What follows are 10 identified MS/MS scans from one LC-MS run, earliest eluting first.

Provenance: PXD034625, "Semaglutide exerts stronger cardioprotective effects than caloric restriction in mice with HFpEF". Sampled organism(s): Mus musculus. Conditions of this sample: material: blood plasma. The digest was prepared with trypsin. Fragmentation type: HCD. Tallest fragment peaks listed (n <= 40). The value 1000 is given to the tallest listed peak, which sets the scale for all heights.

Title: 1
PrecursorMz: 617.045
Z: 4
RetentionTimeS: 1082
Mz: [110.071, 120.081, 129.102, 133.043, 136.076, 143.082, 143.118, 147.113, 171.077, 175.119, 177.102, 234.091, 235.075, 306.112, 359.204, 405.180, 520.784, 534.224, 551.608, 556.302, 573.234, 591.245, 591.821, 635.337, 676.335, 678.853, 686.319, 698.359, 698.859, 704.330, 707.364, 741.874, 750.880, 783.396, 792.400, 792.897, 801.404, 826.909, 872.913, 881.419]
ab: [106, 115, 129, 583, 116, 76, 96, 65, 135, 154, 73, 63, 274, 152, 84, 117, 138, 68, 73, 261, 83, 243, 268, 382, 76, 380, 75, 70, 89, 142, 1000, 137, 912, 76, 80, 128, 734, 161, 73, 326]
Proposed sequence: M[Oxidation]SAVEGIC[Carbamidomethyl]TSGSSAASLHTSRPSR, 99%
Mods: oxidation on M1 and carbamidomethylation on C8
Bond coverage: 16 of 23
Peaks accounted for: 175.119 (y1+), 359.204 (y3+), 520.784 (y9++), 556.302 (y10++), 591.821 (y11++), 635.337 (y12++), 678.853 (y13++), 707.364 (y14++), 750.880 (y15++), 801.404 (y16++), 881.419 (y17++), 235.075 (b2+), 306.112 (b3+), 405.180 (b4+), 534.224 (b5+), 591.245 (b6+), 704.330 (b7+), 698.359 (y14-H2O++), 741.874 (y15-H2O++), 792.400 (y16-H2O++), 792.897 (y16-NH3++), 872.913 (y17-NH3++), 171.077 (b2-CH4SO+), 573.234 (b6-H2O+), 686.319 (b7-H2O+), 676.335 (a7+), 143.082 (internal AA), 110.071 (imm H), 133.043 (imm C(cam)), 698.859 (y14-H2O++ M+1)

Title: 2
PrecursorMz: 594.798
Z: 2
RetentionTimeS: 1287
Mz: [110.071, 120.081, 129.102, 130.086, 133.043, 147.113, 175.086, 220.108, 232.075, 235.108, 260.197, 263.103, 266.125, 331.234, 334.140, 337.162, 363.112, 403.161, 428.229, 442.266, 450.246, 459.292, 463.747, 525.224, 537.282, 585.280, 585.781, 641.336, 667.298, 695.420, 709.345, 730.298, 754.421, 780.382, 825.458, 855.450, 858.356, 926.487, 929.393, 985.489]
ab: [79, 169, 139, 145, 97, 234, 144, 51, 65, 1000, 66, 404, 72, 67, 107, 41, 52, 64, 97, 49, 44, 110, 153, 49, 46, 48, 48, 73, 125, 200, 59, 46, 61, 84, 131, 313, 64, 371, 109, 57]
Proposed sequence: DFAC[Carbamidomethyl]VHQALK, 90%
Mods: carbamidomethylation on C4
Bond coverage: 8 of 9
Peaks accounted for: 147.113 (y1+), 260.197 (y2+), 331.234 (y3+), 459.292 (y4+), 695.420 (y6+), 855.450 (y7+), 428.229 (y7++), 926.487 (y8+), 463.747 (y8++), 537.282 (y9++), 263.103 (b2+), 334.140 (b3+), 730.298 (b6+), 858.356 (b7+), 929.393 (b8+), 129.102 (y1-H2O+), 130.086 (y1-NH3+), 442.266 (y4-NH3+), 235.108 (a2+), 232.075 (internal AC[Carbamidomethyl]), 266.125 (internal HQ), 337.162 (internal HQA), 450.246 (internal HQAL), 525.224 (internal C[Carbamidomethyl]VHQ), 110.071 (imm H), 120.081 (imm F), 133.043 (imm C(cam))

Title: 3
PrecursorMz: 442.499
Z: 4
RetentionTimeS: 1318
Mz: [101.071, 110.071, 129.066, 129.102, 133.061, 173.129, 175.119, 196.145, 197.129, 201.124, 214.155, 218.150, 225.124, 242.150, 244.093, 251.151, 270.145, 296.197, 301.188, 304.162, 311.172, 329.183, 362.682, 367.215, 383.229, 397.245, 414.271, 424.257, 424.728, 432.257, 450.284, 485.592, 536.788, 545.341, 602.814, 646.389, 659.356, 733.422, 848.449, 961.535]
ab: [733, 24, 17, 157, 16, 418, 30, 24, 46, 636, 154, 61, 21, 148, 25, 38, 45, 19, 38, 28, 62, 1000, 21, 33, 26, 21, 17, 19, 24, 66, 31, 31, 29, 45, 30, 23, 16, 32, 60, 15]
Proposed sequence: AKLHIDQIDSTLKER, 90%
Mods: none
Bond coverage: 11 of 14
Peaks accounted for: 175.119 (y1+), 304.162 (y2+), 432.257 (y3+), 545.341 (y4+), 646.389 (y5+), 733.422 (y6+), 367.215 (y6++), 848.449 (y7+), 424.728 (y7++), 961.535 (y8+), 602.814 (y10++), 659.356 (y11++), 485.592 (y12+++), 450.284 (b4+), 536.788 (y9-NH3++), 296.197 (b3-NH3+), 101.071 (imm Q), 110.071 (imm H)

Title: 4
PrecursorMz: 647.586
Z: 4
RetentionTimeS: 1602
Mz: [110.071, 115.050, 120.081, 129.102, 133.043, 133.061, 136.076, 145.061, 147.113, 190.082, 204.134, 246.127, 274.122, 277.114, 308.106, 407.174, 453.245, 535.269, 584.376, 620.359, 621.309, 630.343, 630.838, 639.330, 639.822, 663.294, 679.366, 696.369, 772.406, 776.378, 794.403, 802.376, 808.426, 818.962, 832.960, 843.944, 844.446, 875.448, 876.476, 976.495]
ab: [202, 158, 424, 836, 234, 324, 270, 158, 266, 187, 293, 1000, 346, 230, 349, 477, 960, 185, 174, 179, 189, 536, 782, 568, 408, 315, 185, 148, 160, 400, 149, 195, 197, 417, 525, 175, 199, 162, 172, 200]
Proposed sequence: C[Carbamidomethyl]LVEKGDVAFVKHQTVLDNTEGK, 99%
Mods: carbamidomethylation on C1
Bond coverage: 11 of 22
Peaks accounted for: 147.113 (y1+), 204.134 (y2+), 663.294 (y6+), 776.378 (y7+), 875.448 (y8+), 976.495 (y9+), 621.309 (y11++), 808.426 (y14++), 843.944 (y15++), 274.122 (b2+), 802.376 (b7+), 129.102 (y1-H2O+), 133.043 (a1+), 246.127 (a2+), 110.071 (imm H), 120.081 (imm F), 844.446 (y15++ M+1)

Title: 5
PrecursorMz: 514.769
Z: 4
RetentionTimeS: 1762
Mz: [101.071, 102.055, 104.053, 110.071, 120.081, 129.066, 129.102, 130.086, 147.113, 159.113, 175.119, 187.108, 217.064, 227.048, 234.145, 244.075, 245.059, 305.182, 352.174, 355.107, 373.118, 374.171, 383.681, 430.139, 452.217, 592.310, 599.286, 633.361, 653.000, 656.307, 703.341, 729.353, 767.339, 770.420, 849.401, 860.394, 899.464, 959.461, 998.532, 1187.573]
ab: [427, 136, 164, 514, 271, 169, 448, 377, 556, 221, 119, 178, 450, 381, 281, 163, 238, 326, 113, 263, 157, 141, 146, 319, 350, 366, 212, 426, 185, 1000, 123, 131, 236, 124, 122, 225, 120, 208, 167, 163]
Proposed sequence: VSEARPSTMVVEHPEFLK, 90%
Mods: none
Bond coverage: 8 of 17
Peaks accounted for: 147.113 (y1+), 633.361 (y5+), 770.420 (y6+), 899.464 (y7+), 998.532 (y8+), 653.000 (y17+++), 187.108 (b2+), 959.461 (b9+), 129.102 (y1-H2O+), 130.086 (y1-NH3+), 703.341 (b13-H2O++), 159.113 (a2+), 374.171 (internal PEF), 102.055 (imm E), 104.053 (imm M), 110.071 (imm H), 120.081 (imm F)

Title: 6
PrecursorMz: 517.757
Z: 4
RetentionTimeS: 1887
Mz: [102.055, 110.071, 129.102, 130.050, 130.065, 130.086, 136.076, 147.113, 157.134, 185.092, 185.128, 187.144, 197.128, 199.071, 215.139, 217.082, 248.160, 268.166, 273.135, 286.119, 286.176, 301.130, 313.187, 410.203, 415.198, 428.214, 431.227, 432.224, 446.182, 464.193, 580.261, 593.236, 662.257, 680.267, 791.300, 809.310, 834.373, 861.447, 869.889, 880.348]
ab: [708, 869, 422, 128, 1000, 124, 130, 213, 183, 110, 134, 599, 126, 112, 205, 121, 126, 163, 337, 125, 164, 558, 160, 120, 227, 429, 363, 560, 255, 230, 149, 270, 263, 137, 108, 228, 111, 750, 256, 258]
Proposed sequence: HYYESEALTIPSKDWTK, 99%
Mods: none
Bond coverage: 9 of 16
Peaks accounted for: 147.113 (y1+), 248.160 (y2+), 861.447 (y7+), 431.227 (y7++), 301.130 (b2+), 464.193 (b3+), 593.236 (b4+), 680.267 (b5+), 809.310 (b6+), 880.348 (b7+), 129.102 (y1-H2O+), 130.086 (y1-NH3+), 446.182 (b3-H2O+), 662.257 (b5-H2O+), 791.300 (b6-H2O+), 273.135 (a2+), 157.134 (internal AL-CO), 185.092 (internal PS), 185.128 (internal AL), 187.144 (internal LT-CO), 197.128 (internal LT-H2O), 199.071 (internal ES-H2O), 215.139 (internal LT), 217.082 (internal ES), 268.166 (internal ALT-H2O), 286.176 (internal ALT), 313.187 (internal PSK), 428.214 (internal PSKD), 102.055 (imm E), 110.071 (imm H), 136.076 (imm Y)

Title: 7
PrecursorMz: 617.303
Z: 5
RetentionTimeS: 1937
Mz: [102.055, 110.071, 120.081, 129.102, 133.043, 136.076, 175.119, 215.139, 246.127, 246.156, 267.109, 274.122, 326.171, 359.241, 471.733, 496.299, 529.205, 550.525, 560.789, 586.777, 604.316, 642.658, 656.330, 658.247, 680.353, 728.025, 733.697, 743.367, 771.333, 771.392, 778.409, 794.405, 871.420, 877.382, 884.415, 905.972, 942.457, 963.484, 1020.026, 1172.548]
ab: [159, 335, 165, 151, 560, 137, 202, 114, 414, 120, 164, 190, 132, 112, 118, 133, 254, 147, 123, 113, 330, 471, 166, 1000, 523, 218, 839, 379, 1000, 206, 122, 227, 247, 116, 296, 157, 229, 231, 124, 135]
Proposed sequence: HEDFELLC[Carbamidomethyl]LDGTRKPVTEAQSC[Carbamidomethyl]HLAR, 99%
Mods: carbamidomethylation on C8 and carbamidomethylation on C22
Bond coverage: 17 of 25
Peaks accounted for: 175.119 (y1+), 246.156 (y2+), 359.241 (y3+), 496.299 (y4+), 656.330 (y5+), 743.367 (y6+), 871.420 (y7+), 942.457 (y8+), 471.733 (y8++), 1172.548 (y10+), 586.777 (y10++), 905.972 (y16++), 604.316 (y16+++), 963.484 (y17++), 642.658 (y17+++), 1020.026 (y18++), 680.353 (y18+++), 733.697 (y19+++), 771.392 (y20+++), 267.109 (b2+), 529.205 (b4+), 658.247 (b5+), 771.333 (b6+), 884.415 (b7+), 246.127 (internal LC[Carbamidomethyl]-CO), 274.122 (internal LC[Carbamidomethyl]), 102.055 (imm E), 110.071 (imm H), 120.081 (imm F), 133.043 (imm C(cam))

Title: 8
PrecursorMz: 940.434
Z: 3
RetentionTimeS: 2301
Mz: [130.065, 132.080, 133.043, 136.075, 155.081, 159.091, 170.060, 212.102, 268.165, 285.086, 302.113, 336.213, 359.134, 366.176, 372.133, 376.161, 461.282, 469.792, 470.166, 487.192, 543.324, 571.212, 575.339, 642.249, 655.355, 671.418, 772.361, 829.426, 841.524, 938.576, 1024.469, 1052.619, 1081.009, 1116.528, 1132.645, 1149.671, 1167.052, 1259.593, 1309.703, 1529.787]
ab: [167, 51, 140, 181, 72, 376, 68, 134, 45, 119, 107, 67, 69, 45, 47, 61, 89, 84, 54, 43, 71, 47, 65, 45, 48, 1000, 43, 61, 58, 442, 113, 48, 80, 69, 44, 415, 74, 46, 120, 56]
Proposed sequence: WDGQTAIC[Carbamidomethyl]DDGAGYC[Carbamidomethyl]PNPGIPIGTRK, 99%
Mods: carbamidomethylation on C8 and carbamidomethylation on C15
Bond coverage: 15 of 25
Peaks accounted for: 461.282 (y4+), 671.418 (y6+), 336.213 (y6++), 841.524 (y8+), 938.576 (y9+), 469.792 (y9++), 1052.619 (y10+), 1149.671 (y11+), 575.339 (y11++), 1309.703 (y12+), 655.355 (y12++), 1529.787 (y14+), 829.426 (y16++), 1024.469 (y19++), 1081.009 (y20++), 1116.528 (y21++), 1167.052 (y22++), 1259.593 (y24++), 302.113 (b2+), 359.134 (b3+), 487.192 (b4+), 772.361 (b7+), 1132.645 (y11-NH3+), 470.166 (b4-NH3+), 571.212 (b5-NH3+), 642.249 (b6-NH3+), 155.081 (internal PG), 212.102 (internal PN), 268.165 (internal PGI), 366.176 (internal PNPG), 372.133 (internal C[Carbamidomethyl]PN), 133.043 (imm C(cam)), 136.075 (imm Y), 159.091 (imm W)

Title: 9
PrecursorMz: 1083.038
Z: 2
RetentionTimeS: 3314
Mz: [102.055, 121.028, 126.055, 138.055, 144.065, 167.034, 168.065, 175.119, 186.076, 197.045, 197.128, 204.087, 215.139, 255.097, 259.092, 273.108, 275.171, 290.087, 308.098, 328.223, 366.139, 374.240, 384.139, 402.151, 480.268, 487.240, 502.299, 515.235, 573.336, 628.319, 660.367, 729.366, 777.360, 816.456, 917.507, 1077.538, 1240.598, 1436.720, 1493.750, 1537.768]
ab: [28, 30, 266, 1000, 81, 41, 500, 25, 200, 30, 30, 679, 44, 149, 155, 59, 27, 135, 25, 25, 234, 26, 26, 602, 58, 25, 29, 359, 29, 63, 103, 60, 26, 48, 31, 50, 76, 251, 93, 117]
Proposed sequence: [Acetyl]-TEELITPVYC[Carbamidomethyl]TGVSAQVQK, 90%
Mods: acetylation on the N-terminus and carbamidomethylation on C10
Bond coverage: 15 of 18
Peaks accounted for: 275.171 (y2+), 374.240 (y3+), 502.299 (y4+), 573.336 (y5+), 660.367 (y6+), 816.456 (y8+), 917.507 (y9+), 1077.538 (y10+), 1240.598 (y11+), 1436.720 (y13+), 1537.768 (y14+), 144.065 (b1+), 273.108 (b2+), 402.151 (b3+), 515.235 (b4+), 628.319 (b5+), 729.366 (b6+), 255.097 (b2-H2O+), 384.139 (b3-H2O+), 487.240 (a4+), 328.223 (internal LIT), 102.055 (imm E)

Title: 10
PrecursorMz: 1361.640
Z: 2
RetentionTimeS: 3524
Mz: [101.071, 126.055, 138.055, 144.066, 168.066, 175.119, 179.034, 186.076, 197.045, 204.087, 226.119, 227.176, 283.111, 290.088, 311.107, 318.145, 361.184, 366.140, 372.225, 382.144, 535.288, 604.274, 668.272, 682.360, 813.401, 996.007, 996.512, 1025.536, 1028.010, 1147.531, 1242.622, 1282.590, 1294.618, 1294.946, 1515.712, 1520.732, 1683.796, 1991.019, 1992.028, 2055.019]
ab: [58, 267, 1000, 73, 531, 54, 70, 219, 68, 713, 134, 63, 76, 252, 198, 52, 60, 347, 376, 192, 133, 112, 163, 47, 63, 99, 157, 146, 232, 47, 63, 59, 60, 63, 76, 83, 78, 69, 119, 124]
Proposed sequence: M[Oxidation]YASQAPPTLC[Carbamidomethyl]LMGNYLM[Oxidation]IYPQK, 85%
Mods: oxidation on M1, carbamidomethylation on C11 and oxidation on M18
Bond coverage: 6 of 22
Peaks accounted for: 372.225 (y3+), 535.288 (y4+), 1242.622 (y10+), 2055.019 (y17+), 1028.010 (y17++), 311.107 (b2+), 382.144 (b3+), 668.272 (b6+), 1991.019 (y17-CH4SO+), 996.007 (y17-CH4SO++), 318.145 (b3-CH4SO+), 604.274 (b6-CH4SO+), 283.111 (a2+), 682.360 (internal PPTLC[Carbamidomethyl]L), 101.071 (imm Q), 996.512 (y17-CH4SO++ M+1), 1992.028 (y17-CH4SO+ M+1)